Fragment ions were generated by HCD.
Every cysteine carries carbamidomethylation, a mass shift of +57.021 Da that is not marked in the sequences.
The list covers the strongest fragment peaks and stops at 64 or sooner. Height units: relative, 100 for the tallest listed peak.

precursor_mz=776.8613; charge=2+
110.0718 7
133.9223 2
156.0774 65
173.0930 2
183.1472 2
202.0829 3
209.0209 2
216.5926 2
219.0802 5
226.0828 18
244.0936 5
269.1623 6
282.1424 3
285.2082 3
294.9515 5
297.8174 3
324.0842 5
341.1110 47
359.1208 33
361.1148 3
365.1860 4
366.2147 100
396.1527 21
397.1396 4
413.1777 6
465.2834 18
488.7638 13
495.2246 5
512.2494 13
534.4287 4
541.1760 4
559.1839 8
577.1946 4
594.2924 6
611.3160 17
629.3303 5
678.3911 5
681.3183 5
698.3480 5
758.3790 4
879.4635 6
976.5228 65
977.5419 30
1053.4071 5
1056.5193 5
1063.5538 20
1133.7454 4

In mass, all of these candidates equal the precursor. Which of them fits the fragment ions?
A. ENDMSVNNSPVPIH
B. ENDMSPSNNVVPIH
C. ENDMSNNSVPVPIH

It's B: ENDMSPSNNVVPIH.

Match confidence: near certain, 99%
Peak labels: 110.0718 imm(H), 156.0774 y1, 202.0829 int SN, 219.0802 int MS, 226.0828 b2-18, 244.0936 b2, 269.1623 y2, 341.1110 b3-18, 359.1208 b3, 366.2147 y3, 413.1777 int PSNN, 465.2834 y4, 488.7638 y9^2+, 512.2494 int PSNNV, 559.1839 b5-18, 577.1946 b5, 611.3160 int PSNNVV, 678.3911 y6, 879.4635 y8, 976.5228 y9, 1063.5538 y10